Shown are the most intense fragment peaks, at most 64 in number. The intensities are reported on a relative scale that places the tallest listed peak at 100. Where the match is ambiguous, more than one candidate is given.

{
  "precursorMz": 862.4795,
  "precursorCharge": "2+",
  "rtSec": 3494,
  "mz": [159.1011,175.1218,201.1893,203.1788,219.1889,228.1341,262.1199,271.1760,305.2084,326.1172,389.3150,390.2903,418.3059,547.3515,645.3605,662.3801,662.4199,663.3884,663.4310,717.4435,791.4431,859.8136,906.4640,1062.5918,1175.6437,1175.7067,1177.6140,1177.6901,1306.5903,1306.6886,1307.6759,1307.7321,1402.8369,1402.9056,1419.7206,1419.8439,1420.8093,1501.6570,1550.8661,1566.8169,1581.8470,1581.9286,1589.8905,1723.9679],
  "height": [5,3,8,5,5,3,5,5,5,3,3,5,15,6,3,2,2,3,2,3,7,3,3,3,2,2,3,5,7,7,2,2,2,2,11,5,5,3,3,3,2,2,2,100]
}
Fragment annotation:
175.1218,y1+
791.4431,y6+
906.4640,y7+
1177.6140,y10+
1306.6886,y11+
717.4435,b4+
1175.6437,b8+
271.1760,y2-NH3+
645.3605,y5-NH3+
1419.7206,b10-NH3+
Plausible peptides: {"[iTRAQ8plex]-LEGLTDEINFLR": "99%"}
Modifications: an iTRAQ 8-plex tag on the N-terminus; Formula: C70[13C]7H126N19[15N]O24; Calculated monoisotopic mass: 1722.9459 Da; Error: -0.8 ppm; Intensity explained: 17%; Bonds covered: 7 of 11; Source protein: Keratin, type II cytoskeletal 8 (KRT8, P05787); Residues: 214-225; Organism: Homo sapiens; Order not fixed by the main ion series: G3-L4, E7-I8, N9-L11

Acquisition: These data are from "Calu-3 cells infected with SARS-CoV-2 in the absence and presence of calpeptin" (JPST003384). In terms of species, the sample is from Homo sapiens. Recorded for this sample: strain: Calu-3; material: cells. Proteins were proteolysed with trypsin. Mass spectrometer: TripleTOF 5600.